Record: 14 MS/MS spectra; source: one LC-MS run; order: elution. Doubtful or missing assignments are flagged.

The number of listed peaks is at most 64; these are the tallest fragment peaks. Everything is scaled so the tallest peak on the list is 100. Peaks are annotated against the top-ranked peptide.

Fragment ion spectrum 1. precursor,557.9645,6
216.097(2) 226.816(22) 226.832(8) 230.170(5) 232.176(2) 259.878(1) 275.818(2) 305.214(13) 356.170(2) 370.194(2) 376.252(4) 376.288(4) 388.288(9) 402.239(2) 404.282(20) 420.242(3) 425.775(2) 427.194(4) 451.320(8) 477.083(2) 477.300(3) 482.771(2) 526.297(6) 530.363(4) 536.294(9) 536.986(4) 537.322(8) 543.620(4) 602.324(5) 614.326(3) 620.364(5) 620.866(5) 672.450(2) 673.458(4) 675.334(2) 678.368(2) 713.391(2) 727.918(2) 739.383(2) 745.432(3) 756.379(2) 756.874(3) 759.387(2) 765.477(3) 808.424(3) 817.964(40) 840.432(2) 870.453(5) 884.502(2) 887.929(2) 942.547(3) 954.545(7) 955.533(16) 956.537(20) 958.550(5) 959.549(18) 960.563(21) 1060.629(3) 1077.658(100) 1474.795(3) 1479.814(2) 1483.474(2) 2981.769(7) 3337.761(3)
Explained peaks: y5 at 602.324; y6 +H at 739.383; y6++ at 370.194; y7 +T at 840.432; y15++ at 887.929; b1 +(+304.21)-A at 376.252; b2 +T at 477.300; b4 +SN at 678.368; b6++ +EK(+304.21) at 620.364; b11-H2O++ at 884.502; whole tag at 305.214; b6++ iso1 at 620.866
Call: (+304.21)-ATSNEK(+304.21)LSQAFHAHLEETHGQIER at M+1
Certainty: 90%
Formula: C132[13C]14H231N39[15N]4O46
Theoretical neutral mass: 3340.7409 Da
Backbone bonds with an ion: 8 of 23
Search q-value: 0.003
Precursor neutral mass: 3341.743 Da (M+1 peak)

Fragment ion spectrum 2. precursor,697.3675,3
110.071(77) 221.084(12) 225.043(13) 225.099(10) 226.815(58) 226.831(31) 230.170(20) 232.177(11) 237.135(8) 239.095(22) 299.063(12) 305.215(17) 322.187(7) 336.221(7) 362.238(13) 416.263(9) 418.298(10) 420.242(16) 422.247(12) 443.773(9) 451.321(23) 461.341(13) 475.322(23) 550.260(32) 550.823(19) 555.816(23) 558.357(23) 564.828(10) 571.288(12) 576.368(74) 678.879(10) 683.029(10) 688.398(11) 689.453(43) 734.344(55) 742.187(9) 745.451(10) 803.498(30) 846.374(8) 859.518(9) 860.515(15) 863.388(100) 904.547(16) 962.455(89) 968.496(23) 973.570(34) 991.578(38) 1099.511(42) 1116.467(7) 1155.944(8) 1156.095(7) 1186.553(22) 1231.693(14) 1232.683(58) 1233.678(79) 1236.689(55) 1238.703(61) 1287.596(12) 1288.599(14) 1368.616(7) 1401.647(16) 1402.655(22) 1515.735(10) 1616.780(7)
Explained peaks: y5 at 571.288; y6 +Y at 734.344; y7 +E at 863.388; y8 +V at 962.455; y9 +H at 1099.511; y9++ at 550.260; y10 +S at 1186.553; y11 +T at 1287.596; y12 +N at 1401.647; b1 +(+304.21)-G at 362.238; b2 +I at 475.322; b3 +T at 576.368; b4 +I at 689.453; b5 +N at 803.498; b6 +T at 904.547; b7 +S at 991.578; b8++ +H at 564.828; b10++ +VE at 678.879; y7-NH3 at 846.374; b3-H2O at 558.357; b7-H2O at 973.570; b8-H2O++ at 555.816; SH internal at 225.099; HV internal at 237.135; imm H at 110.071; whole tag at 305.215; y11 iso1 at 1288.599; y12 iso1 at 1402.655
Call: (+304.21)-GITINTSHVEYDT(-18.01)PTR
Certainty: 30%
Other contenders: (+304.21)-GITINTSHVEYDTPT(-18.01)R (30%); (+304.21)-GITINTSHVEYD(-18.01)TPTR (30%)
Precursor neutral mass: 2089.081 Da

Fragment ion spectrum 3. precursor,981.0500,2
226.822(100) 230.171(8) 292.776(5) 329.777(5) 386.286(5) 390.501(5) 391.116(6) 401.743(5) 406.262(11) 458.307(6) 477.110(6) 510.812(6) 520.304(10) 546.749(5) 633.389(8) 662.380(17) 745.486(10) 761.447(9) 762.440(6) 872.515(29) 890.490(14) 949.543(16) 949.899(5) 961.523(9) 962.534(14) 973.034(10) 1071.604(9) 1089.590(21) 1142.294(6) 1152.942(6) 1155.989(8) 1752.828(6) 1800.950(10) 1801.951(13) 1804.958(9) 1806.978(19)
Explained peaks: y4 at 662.380; y6 +PL at 872.515; y8 +AQ at 1071.604; b1 +(+304.21)-T at 406.262; b2 +N at 520.304; b3 +L at 633.389; b4 +Q at 761.447; b5 +E at 890.490; b6 +A at 961.523; b7 +Q at 1089.590
Call: (+304.21)-TNLQEAQPLGN(-17.03)GK(+304.21)
Certainty: 70%
Other contenders: something else (30%)
Precursor neutral mass: 1960.085 Da

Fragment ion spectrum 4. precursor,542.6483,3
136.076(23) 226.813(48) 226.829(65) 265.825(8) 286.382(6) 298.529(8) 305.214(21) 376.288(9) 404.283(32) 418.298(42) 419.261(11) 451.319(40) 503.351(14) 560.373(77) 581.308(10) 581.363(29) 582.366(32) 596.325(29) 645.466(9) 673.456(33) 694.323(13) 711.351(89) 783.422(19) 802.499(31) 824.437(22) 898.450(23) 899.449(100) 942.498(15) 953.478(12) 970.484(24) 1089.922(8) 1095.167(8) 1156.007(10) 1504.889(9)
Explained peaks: y5 at 596.325; y6 +N(+0.98) at 711.351; y7 +I at 824.437; y8 +E at 953.478; b1 +(+304.21)-V at 404.283; b2 +V at 503.351; b3 +G at 560.373; b4 +L at 673.456; b5 +E at 802.499; y6-NH3 at 694.323; a1 at 376.288; a4 at 645.466; whole tag at 305.214
Call: (+304.21)-VVGLEIN(+0.98)ANHVR
Certainty: 95%
Formula: C65[13C]7H121N19[15N]2O21
Theoretical neutral mass: 1624.9221 Da
Backbone bonds with an ion: 7 of 11
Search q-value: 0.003
Precursor neutral mass: 1624.923 Da

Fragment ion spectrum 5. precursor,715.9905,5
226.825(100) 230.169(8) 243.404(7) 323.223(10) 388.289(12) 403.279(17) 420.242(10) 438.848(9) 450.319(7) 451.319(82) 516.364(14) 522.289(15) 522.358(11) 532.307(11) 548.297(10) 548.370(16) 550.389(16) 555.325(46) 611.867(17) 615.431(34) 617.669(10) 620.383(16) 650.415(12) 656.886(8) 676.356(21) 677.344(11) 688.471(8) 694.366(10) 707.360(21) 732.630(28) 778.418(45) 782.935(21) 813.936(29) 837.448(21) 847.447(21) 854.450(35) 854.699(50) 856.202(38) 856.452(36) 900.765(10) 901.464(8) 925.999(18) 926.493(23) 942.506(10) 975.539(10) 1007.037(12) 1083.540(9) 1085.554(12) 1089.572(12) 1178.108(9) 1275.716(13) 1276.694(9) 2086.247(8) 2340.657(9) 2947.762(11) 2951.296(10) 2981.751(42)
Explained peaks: y1 +K(+304.21) at 451.319; y2 +A at 522.358; y3 +Q at 650.415; y6++ +K(+304.21)DD at 656.886; y8++ +HD at 782.935; y8+++ at 522.289; y11++ +TGQ at 925.999; y11+++ at 617.669; y12++ +V at 975.539; b1 +(+304.21)-D at 420.242; b3 +AG at 548.297; b4 +E at 677.344; b5++ +K(+304.21) at 555.325; b6++ +L at 611.867; b8++ +W(+31.99)D at 778.418; b9++ +A at 813.936; b12++ +VTG at 942.506; y11++ iso1 at 926.493
Call: (+304.21)-DAGEK(+304.21)LW(+31.99)DAVTGQHDK(+304.21)DDQAK(+304.21)
Certainty: 90%
Formula: C130[13C]28H251N33[15N]8O51
Theoretical neutral mass: 3574.9010 Da
Backbone bonds with an ion: 14 of 20
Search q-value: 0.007
Precursor neutral mass: 3574.916 Da

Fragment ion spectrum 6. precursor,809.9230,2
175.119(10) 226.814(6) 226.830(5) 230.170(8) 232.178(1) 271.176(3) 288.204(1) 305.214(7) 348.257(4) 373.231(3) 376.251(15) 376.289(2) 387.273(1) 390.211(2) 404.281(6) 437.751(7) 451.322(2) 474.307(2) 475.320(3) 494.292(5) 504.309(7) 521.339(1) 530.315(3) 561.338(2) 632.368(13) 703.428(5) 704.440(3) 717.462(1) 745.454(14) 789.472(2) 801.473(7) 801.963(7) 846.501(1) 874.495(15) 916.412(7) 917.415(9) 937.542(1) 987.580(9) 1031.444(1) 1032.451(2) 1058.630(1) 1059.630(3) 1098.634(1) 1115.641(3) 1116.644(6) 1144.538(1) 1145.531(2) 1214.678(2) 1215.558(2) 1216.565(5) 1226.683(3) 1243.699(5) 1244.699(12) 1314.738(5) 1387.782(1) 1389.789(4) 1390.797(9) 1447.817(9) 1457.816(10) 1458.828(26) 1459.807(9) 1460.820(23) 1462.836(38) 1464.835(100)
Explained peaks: y1 +R at 175.119; y3 +QS at 390.211; y7 at 916.412; y8 +D at 1031.444; y9 +L at 1144.538; y10 +A at 1215.558; b1 +(+304.21)-V at 404.281; b2 +A at 475.320; b4 +LD at 703.428; b6 +FS at 937.542; a1 at 376.289; whole tag at 305.214
Call: (+304.21)-VALDFSYEQSR
Certainty: 90%
Formula: C66[13C]7H112N16[15N]2O23
Theoretical neutral mass: 1617.8323 Da
Backbone bonds with an ion: 7 of 10
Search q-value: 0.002
Precursor neutral mass: 1617.831 Da
Peptide ends: one end was not made by the enzyme

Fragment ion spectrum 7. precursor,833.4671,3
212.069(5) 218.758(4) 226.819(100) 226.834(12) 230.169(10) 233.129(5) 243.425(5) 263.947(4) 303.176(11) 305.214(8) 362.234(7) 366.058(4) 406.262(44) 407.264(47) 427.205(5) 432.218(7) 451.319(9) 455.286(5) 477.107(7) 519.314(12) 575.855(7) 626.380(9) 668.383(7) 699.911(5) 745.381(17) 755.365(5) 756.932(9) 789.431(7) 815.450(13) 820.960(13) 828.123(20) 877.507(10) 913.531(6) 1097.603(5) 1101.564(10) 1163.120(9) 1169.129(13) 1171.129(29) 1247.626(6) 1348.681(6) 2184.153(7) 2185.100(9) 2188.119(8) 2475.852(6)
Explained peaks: y3 +AGR at 303.176; y4 +E at 432.218; y7 +ALE at 745.381; y11 at 1247.626; y12 +T at 1348.681; b1 +(+304.21)-G at 362.234; b3++ +K(+304.21)N(+0.98) at 455.286; b4++ +Q at 519.314; b5++ +L at 575.855; b6++ +T at 626.380; b7++ +F at 699.911; b8++ +N at 756.932; b9++ +Q at 820.960; b10++ +I at 877.507; whole tag at 305.214
Call: (+304.21)-GK(+304.21)N(+0.98)QLTFNQIALEEAGR
Certainty: 95%
Other contenders: (+304.21)-GK(+304.21)NQ(+0.98)LTFNQIALEEAGR (5%)
Formula: C97[13C]14H182N26[15N]4O34
Theoretical neutral mass: 2497.3786 Da
Backbone bonds with an ion: 11 of 16
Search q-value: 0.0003
Precursor neutral mass: 2497.379 Da

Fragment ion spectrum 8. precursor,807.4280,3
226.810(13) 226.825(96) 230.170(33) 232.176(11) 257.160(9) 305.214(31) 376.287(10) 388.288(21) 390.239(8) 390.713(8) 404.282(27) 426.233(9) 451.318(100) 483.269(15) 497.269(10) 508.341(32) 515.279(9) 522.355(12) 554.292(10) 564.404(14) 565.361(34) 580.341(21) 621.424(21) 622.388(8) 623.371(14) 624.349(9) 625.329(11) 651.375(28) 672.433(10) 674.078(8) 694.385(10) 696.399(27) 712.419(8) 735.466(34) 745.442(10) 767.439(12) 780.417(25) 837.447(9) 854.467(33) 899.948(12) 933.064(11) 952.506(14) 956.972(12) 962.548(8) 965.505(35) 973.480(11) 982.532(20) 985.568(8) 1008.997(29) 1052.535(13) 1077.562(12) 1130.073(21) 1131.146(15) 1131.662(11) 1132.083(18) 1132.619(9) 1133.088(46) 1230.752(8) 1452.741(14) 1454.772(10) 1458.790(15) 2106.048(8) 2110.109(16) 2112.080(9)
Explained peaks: y1 +K(+304.21) at 451.318; y2 +G at 508.341; y3 +D at 623.371; y4++ +R at 390.239; y6++ +AD at 483.269; y14++ at 899.948; y15++ +F at 973.480; y16++ +A at 1008.997; b1 +(+304.21)-V at 404.282; b3 +AF at 622.388; b7 at 952.506; b15++ at 956.972; a1 at 376.287; whole tag at 305.214
Call: (+304.21)-VAFSGGEFQLN(+0.98)ADRDGK(+304.21)
Certainty: 65%
Other contenders: (+304.21)-VAFSGGEFQ(+0.98)LNADRDGK(+304.21) (25%)
Precursor neutral mass: 2419.262 Da

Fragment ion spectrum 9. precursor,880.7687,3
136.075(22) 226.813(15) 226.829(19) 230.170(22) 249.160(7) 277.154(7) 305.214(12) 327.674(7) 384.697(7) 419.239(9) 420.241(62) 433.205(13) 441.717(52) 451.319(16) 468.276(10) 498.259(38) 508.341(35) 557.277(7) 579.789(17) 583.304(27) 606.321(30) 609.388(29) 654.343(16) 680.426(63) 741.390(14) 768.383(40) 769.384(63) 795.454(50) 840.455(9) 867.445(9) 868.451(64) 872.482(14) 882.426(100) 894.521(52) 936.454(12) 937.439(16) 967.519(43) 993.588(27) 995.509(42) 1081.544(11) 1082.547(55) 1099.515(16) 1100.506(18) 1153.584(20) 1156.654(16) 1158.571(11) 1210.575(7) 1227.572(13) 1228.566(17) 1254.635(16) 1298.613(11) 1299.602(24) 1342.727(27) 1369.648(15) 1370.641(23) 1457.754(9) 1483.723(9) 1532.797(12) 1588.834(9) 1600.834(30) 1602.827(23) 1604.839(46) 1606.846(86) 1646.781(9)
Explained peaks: y8 at 936.454; y9 +Y at 1099.515; y10 +Q at 1227.572; y11 +A at 1298.613; y12 +A at 1369.648; b1 +(+304.21)-Y at 468.276; b2 +D at 583.304; b3 +A at 654.343; b4 +N at 768.383; b5 +N at 882.426; b6 +I at 995.509; b7 +Y at 1158.571; b8-NH3 at 1254.635; a6 at 967.519; imm Y at 136.075; whole tag at 305.214; y10 iso1 at 1228.566; y12 iso1 at 1370.641
Call: (+304.21)-YDANNIYLAAQYT(-18.01)QTYNATR
Certainty: 30%
Other contenders: (+304.21)-YDANNIYLAAQYTQTYNAT(-18.01)R (30%); (+304.21)-YDANNIYLAAQYTQT(-18.01)YNATR (30%); something else (10%)
Precursor neutral mass: 2639.284 Da

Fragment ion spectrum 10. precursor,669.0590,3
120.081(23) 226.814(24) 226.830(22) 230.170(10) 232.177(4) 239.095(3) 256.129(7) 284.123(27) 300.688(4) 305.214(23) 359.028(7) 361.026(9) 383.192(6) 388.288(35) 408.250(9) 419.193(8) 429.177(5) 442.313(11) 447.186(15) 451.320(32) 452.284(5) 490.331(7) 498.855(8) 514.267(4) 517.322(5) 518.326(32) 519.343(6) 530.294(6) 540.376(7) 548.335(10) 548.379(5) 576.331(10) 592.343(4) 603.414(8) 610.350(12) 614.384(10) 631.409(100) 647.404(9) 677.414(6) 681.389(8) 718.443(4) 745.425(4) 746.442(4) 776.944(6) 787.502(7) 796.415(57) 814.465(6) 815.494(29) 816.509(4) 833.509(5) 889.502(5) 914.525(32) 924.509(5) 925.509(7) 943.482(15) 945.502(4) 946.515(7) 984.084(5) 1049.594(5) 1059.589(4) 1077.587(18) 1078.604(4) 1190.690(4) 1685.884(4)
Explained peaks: y1 +K(+304.21) at 451.320; y2 +D(-18.01) at 548.335; y3 +V at 647.404; y4 +A at 718.443; y5 +P at 815.494; y5++ at 408.250; b3 +(+304.21)-GGV at 518.326; b4 +I at 631.409; b7 +PGE at 914.525; b8 +Y at 1077.587; a3 at 490.331; a4 at 603.414; a8 at 1049.594; PGE internal at 284.123; PGEY internal at 447.186; whole tag at 305.214
Call: (+304.21)-GGVIPGEYIPAVD(-18.01)K(+304.21)
Certainty: 90%
Formula: C81[13C]14H151N17[15N]4O25
Theoretical neutral mass: 2004.1541 Da
Backbone bonds with an ion: 9 of 13
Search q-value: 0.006
Precursor neutral mass: 2004.155 Da

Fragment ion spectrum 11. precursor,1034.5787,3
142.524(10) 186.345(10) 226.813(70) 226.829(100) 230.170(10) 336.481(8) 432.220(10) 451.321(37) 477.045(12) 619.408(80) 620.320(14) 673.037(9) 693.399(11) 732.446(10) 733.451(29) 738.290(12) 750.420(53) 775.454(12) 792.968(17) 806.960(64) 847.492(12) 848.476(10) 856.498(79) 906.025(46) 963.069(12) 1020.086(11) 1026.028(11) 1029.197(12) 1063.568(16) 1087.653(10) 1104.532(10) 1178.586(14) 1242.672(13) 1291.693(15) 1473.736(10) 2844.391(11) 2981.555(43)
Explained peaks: y1 +K(+304.21) at 451.321; y3 +PA at 619.408; y4 +N at 733.451; y5 +N at 847.492; y7 +SQ(+0.98) at 1063.568; y8 +D at 1178.586; b3 +(+304.21)-EAD at 620.320; b7++ at 693.399; b8++ +N at 750.420; b9++ +L at 806.960; b10++ +V at 856.498; b11++ +V at 906.025; b13++ +LD at 1020.086
Call: (+304.21)-EADK(+304.21)LGYNLVVLDSQ(+0.98)NNPAK(+304.21)
Certainty: 70%
Other contenders: (+304.21)-EADK(+304.21)LGYNLVVLDSQN(+0.98)NPAK(+304.21) (25%)
Precursor neutral mass: 3100.714 Da

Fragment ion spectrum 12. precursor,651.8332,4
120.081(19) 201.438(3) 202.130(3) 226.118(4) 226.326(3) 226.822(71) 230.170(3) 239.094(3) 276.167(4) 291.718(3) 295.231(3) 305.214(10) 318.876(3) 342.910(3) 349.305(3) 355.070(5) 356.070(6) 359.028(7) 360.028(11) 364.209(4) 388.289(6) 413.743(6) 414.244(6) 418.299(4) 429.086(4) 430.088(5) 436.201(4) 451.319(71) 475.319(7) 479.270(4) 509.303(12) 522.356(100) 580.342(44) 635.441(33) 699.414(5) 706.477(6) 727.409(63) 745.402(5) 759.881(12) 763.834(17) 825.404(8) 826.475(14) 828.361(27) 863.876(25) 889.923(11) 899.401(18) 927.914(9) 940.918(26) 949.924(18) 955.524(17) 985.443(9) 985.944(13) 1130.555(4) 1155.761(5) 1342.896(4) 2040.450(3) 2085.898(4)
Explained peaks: y1 +K(+304.21) at 451.319; y2 +A at 522.356; y3 +I at 635.441; y4 +A at 706.477; y12++ at 759.881; y13++ +M at 825.404; y14++ +E at 889.923; b2 +(+304.21)-GF at 509.303; b3 +A at 580.342; b4 +F at 727.409; b5 +V at 826.475; b6 +E at 955.524; a4 at 699.414; imm F at 120.081; whole tag at 305.214
Call: (+304.21)-GFAFVEMSTDDEAATAIAK(+304.21) with a sodium ion in place of a proton (+21.982 Da) (unlocalised)
Certainty: 90%
Protein's organism: Bdellovibrio bacteriovorus
Precursor neutral mass: 2603.304 Da

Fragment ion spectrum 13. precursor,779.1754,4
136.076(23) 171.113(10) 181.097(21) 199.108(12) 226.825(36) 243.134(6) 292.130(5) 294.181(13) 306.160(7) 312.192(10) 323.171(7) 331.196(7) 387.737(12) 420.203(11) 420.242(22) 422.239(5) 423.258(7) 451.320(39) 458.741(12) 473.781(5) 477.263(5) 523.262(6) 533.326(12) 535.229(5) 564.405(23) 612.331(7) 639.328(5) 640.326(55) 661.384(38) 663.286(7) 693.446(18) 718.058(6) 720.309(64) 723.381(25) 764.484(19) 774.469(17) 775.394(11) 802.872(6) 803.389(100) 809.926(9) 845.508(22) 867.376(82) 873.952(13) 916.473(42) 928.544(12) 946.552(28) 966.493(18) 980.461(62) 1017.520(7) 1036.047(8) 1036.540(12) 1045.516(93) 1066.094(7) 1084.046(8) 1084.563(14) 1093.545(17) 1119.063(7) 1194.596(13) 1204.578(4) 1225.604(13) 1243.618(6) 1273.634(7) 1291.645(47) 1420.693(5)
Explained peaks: y1 +K(+304.21) at 451.320; y2 +L at 564.405; y3 +E at 693.446; y4 +A at 764.484; y12++ at 809.926; y14++ +GA at 873.952; y17++ +PQV at 1036.047; y18++ +P at 1084.563; b1 +(+304.21)-D at 420.242; b2 +I at 533.326; b3 +Q at 661.384; b4 +L at 774.469; b5 +A at 845.508; b6 +T at 946.552; b6-H2O at 928.544; PPQ internal at 323.171; PPQV internal at 422.239; imm Y at 136.076; y17++ iso1 at 1036.540
Call: (+304.21)-DIQLATPPQVGAPATEYAALAELK(+304.21), carrying a potassium ion in place of a proton (+37.956 Da) at an undetermined site
Certainty: 90%
Precursor neutral mass: 3112.672 Da

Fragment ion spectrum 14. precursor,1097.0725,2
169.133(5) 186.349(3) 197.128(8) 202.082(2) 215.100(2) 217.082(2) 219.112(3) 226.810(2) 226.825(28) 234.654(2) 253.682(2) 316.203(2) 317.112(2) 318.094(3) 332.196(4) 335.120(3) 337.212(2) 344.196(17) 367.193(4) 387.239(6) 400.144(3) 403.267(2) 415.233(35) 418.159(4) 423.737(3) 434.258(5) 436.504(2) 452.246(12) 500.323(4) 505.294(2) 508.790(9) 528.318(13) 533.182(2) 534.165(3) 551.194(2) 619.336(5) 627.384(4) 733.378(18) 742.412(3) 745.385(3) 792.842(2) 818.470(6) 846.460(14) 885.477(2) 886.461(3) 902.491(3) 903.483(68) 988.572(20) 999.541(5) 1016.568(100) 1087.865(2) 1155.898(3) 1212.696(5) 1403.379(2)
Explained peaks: y3 +NSD at 335.120; y5 +DT at 551.194; b1 +(+304.21)-E at 434.258; b2 +A at 505.294; b3 +N at 619.336; b4 +N at 733.378; b5 +L at 846.460; b6 +G at 903.483; b7 +I at 1016.568; b9 +PV at 1212.696; y3-H2O at 317.112; y3-NH3 at 318.094; y4-H2O at 418.159; y5-H2O at 533.182; y5-NH3 at 534.165; b6-H2O at 885.477; b6-NH3 at 886.461; b7-NH3 at 999.541; a5 at 818.470; a7 at 988.572; PV-CO internal at 169.133; PV internal at 197.128; NS internal at 202.082; VD internal at 215.100; DT internal at 217.082; FA internal at 219.112; FAI internal at 332.196; PVF internal at 344.196; PVFA internal at 415.233; PVFAI internal at 528.318; PVFAIV internal at 627.384
Call: (+304.21)-EANNLGIPVFAIVDTNSD
Certainty: 99%
Formula: C90[13C]7H154N22[15N]2O33
Theoretical neutral mass: 2192.1286 Da
Backbone bonds with an ion: 10 of 17
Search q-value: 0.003
Precursor neutral mass: 2192.130 Da
Peptide ends: one end was not made by the enzyme

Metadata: The digest was prepared with trypsin. Instrument used: Orbitrap Fusion Lumos.